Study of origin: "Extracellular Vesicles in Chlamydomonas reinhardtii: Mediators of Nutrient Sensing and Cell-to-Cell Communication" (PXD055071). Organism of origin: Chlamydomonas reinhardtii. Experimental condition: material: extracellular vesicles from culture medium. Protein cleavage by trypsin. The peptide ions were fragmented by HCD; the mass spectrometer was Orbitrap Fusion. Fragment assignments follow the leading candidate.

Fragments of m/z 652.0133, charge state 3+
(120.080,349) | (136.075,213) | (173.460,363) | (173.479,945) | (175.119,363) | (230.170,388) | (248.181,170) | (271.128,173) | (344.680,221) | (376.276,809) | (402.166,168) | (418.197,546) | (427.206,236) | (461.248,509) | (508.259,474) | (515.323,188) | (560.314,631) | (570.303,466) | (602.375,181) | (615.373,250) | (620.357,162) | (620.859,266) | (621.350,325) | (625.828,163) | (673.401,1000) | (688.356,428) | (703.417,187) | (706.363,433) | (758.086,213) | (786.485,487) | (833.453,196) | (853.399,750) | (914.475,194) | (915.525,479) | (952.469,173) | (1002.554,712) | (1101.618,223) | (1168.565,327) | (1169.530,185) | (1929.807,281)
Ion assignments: y1+ 175.119, y4+ 461.248, y5+ 560.314, y6+ 673.401, y7+ 786.485, y8+ 915.525, y9+ 1002.554, y10+ 1101.618, b2+ 508.259, b4+ 706.363, b5+ 853.399, b6+ 952.469, b4-H2O+ 688.356, imm(Y) 136.075, cleaved tag 230.170
What it could be:
1) [TMT6plex]-YDPTM[Oxidation]VSEILVSQAR | confident, 99%
Formula: C82[13C]4H141N20[15N]O28S | Share of listed intensity explained: 49% | Bonds covered: 10 of 14 | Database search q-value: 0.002 | Protein match: Intraflagellar transport protein 172 (IFT172, Q5DM57) | Protein positions: 1200-1214 | Species: Chlamydomonas reinhardtii | Order taken from the database: Y1-D2, P3-T4, S12-A14